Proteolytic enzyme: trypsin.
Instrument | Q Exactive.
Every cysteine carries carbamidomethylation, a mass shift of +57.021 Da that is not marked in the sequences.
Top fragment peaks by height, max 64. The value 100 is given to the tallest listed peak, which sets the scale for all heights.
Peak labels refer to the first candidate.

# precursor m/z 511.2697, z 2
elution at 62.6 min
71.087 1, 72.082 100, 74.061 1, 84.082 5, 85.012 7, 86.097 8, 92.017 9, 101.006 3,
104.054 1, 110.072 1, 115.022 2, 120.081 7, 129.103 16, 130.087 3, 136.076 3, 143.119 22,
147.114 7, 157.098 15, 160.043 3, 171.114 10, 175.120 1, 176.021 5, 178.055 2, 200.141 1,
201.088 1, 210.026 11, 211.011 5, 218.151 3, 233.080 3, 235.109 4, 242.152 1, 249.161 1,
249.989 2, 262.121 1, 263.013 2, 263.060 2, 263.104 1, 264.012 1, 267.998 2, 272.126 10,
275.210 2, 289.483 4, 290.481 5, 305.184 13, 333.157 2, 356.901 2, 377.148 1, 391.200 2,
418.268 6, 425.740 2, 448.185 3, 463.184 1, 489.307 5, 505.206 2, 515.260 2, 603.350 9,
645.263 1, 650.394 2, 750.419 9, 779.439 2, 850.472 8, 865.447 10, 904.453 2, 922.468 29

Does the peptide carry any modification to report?
No, none to report.

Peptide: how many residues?
The peptide has 10 residues.

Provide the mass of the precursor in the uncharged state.
Result 1020.525 Da; calc: (m/z − 1.00728) × 2.

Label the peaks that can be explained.
- immonium V, 72.082
- y9, 922.468
- a2, 129.103
- b2, 157.098
- y3, 305.184
- b3, 272.126
- y8, 865.447
- y6, 603.350
- y7, 750.419
- immonium L/I, 86.097
- y1, 147.114
- immonium F, 120.081
- y4, 418.268
- y5, 489.307
- immonium K-NH3, 84.082
- DF-CO internal, 235.109
- y1-NH3, 130.087
- DFNA internal, 448.185
- y2, 218.151
- FNA internal, 333.157
- y9-H2O, 904.453
- DFN internal, 377.148
- DF internal, 263.104
- FN internal, 262.121
- y2-H2O, 200.141

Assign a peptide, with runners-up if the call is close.
#1 VGDFNALSAK (high, 99%)

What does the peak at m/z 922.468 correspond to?
The peak at m/z 922.468 is assigned to y9, which represents the last 9 residues (GDFNALSAK), charge 1+.

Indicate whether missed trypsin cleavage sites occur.
None.

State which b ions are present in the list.
b2 and b3.

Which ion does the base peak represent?
At m/z 72.082: immonium V, corresponding to the immonium ion of valine.